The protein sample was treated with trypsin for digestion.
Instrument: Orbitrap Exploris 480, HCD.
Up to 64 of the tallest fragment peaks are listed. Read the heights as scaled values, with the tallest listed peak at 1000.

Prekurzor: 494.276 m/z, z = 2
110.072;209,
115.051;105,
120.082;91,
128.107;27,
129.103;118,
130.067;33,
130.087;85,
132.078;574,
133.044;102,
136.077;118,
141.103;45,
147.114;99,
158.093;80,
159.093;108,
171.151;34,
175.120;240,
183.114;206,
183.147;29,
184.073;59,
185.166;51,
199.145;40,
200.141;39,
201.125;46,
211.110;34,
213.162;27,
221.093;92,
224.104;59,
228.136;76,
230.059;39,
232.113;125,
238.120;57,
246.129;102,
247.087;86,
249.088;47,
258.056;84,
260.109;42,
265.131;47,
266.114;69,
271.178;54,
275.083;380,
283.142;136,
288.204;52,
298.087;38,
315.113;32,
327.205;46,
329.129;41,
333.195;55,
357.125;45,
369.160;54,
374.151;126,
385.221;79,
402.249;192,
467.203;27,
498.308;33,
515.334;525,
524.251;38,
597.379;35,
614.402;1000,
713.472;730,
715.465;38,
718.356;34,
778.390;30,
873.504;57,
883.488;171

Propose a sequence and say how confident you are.
NC[+57.0215]VVLNLR, probability 99%

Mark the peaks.
imm C(cam): 133.044
y1-NH3: 158.093
internal VV-CO: 171.151
y1: 175.120
internal VL-CO: 185.166
internal VV: 199.145
internal LN-CO: 200.141
internal VL: 213.162
internal LN: 228.136
internal C[+57.0215]V-CO: 232.113
a2: 247.087
b2-NH3: 258.056
internal C[+57.0215]V: 260.109
y2-NH3: 271.178
b2: 275.083
y2: 288.204
internal VLN: 327.205
b3-NH3: 357.125
b3: 374.151
y3-NH3: 385.221
y3: 402.249
y4-NH3: 498.308
y4: 515.334
y5-NH3: 597.379
y5: 614.402
y6: 713.472
y7: 873.504

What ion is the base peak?
m/z 614.402 corresponds to y5, i.e. the last 5 residues (VLNLR), charge 1+.

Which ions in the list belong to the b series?
b2 and b3.

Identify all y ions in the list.
y1, y2, y3, y4, y5, y6 and y7.